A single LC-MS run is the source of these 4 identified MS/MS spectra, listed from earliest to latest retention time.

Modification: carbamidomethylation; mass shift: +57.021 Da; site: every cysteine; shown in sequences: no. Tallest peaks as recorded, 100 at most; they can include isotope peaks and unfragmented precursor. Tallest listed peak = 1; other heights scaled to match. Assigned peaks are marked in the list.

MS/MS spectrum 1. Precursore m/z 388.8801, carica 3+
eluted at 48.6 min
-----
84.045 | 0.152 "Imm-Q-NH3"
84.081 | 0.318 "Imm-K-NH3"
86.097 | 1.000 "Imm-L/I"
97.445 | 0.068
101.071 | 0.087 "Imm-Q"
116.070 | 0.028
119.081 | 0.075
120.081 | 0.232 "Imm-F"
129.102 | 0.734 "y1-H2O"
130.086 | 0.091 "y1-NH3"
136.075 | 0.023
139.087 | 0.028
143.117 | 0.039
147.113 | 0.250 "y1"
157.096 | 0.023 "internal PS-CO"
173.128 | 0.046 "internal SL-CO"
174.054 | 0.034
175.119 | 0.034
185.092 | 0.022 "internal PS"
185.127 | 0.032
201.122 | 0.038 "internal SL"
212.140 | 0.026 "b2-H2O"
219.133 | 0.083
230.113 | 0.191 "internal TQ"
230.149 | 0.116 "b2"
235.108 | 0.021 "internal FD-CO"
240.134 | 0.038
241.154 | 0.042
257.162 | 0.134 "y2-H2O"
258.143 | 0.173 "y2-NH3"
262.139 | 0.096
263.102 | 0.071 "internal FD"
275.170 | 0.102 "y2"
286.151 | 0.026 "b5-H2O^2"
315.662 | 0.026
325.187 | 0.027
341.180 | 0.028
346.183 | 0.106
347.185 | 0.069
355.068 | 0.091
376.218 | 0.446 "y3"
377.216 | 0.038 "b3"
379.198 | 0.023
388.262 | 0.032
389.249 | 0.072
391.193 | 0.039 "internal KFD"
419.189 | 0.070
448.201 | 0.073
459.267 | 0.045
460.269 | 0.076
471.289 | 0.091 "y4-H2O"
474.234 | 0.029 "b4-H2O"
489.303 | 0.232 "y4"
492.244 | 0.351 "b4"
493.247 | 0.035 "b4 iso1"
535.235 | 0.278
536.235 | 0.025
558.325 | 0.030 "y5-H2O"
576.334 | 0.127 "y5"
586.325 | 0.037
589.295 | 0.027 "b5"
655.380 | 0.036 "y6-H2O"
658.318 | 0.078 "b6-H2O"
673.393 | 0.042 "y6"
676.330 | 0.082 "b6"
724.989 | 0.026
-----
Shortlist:
* TKFDPSLTQK, 99%
PTMs: none
Elemental formula: C52H85N13O17
Order not fixed by the main ion series: T1-K2

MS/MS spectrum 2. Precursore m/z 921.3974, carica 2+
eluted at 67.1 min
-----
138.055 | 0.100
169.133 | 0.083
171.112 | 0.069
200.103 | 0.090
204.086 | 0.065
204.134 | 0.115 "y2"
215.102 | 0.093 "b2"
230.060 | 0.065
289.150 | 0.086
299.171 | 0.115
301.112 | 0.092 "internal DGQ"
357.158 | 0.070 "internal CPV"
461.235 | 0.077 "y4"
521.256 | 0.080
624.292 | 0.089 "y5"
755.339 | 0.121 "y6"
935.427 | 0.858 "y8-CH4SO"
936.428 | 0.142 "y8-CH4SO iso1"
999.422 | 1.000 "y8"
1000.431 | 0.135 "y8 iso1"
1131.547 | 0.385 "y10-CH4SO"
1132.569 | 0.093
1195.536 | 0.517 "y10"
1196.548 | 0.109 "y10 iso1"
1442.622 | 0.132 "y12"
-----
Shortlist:
* VDGQSCPVPM[+15.9949]MYQEGK, 95%
PTMs: oxidation on M10
Elemental formula: C76H120N20O27S3
Order not fixed by the main ion series: V1-D2, G3-Q4, S5-C6, P7-V8, P9-M10, Q13-E14, G15-K16

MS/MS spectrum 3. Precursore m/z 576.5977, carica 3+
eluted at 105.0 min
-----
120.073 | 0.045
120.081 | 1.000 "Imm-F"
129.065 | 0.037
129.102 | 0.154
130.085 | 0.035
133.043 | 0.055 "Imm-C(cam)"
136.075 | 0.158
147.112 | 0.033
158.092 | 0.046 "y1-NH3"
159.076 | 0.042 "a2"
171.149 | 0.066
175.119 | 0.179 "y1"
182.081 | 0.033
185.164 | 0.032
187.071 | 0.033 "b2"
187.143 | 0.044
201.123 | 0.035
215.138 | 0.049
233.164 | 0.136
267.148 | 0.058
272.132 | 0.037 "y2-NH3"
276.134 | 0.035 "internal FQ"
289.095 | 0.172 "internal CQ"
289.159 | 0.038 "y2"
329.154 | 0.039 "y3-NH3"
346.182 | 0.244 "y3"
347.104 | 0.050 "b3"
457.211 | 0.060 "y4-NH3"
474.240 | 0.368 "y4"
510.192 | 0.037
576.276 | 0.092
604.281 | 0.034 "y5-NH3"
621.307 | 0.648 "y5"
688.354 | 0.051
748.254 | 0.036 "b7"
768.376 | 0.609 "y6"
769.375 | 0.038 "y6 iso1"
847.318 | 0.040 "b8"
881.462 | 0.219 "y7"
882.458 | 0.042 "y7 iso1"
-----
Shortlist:
* GECQSEGVLFFQGNR, 99%
PTMs: only the fixed ones
Elemental formula: C73H110N22O25S
Order not fixed by the main ion series: G1-E2, Q4-G7

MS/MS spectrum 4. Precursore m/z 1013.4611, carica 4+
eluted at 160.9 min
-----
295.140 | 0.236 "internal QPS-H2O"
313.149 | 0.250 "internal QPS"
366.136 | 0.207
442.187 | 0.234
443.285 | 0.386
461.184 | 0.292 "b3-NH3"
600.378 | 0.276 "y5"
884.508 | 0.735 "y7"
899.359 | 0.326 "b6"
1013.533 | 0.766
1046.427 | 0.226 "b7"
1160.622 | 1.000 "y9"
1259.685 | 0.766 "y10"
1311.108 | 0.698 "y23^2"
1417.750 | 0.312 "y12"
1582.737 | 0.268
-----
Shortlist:
* QYWEYEFQQQPSQEECEGSSLSAVFEHFALLQR, 90%
PTMs: only the fixed ones
Elemental formula: C181H256N46O59S
Order not fixed by the main ion series: Q1-E6, P11-L21, S22-A23, F25-E26, H27-F28, A29-R33

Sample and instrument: Protein cleavage by trypsin. Acquisition instrument: Q Exactive Plus.